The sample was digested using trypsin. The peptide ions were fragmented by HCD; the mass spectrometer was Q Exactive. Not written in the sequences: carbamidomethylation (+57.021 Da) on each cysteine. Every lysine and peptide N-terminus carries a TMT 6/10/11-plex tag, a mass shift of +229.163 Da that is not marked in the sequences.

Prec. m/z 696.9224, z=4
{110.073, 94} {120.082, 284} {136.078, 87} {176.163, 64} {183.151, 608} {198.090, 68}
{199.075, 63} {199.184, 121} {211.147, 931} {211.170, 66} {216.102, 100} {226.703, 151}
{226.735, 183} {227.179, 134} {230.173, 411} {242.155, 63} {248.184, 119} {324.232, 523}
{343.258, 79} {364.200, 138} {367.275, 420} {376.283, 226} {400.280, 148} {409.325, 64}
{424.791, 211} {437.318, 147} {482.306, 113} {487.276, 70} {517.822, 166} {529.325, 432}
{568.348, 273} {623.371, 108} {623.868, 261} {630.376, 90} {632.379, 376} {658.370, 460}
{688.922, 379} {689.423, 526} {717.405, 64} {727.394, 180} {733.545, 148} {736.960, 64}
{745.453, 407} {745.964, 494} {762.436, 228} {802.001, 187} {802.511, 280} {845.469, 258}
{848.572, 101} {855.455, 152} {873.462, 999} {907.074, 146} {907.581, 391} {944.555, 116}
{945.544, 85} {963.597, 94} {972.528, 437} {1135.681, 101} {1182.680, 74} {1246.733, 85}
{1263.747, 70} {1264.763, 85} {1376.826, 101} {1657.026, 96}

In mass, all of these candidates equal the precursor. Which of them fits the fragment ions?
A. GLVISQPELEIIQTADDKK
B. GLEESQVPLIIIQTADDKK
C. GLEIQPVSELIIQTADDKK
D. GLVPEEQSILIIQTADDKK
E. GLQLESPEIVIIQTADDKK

GLEESQVPLIIIQTADDKK, labeled B. How many b and y ions does each candidate match? 16 for A, 23 for B, 19 for C, 18 for D and 16 for E.

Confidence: firm
Matched peaks: b6 (873.462); internal PL (211.147); internal PL-28 (183.151); y8^2+i (689.423); internal PLI (324.232); y9^2+i (745.964); b4 (658.370); b7 (972.528); b3 (529.325); y2^2 (367.275); whole tag (230.173); y9^2 (745.453); y8^2 (688.922); y7^2 (632.379); y10^2+i (802.511); y6^2 (568.348); y7-17^2 (623.868); a6 (845.469); y1 (376.283); y3^2 (424.791); y10^2 (802.001); b5-18 (727.394); y5^2 (517.822); b6-18 (855.455); y2 (733.545); b2 (400.280); internal PLII (437.318); y12^2 (907.074); internal LI (227.179); internal LI-28 (199.184); y4^2 (482.306); y7-18^2 (623.371); y6 (1135.681); y3 (848.572); y8 (1376.826); internal SQ (216.102); y4 (963.597); a4 (630.376); y7-17 (1246.733); y7+i (1264.763); b9 (1182.680); y7 (1263.747); internal SQ-18 (198.090); y9-17^2 (736.960); internal IQ (242.155)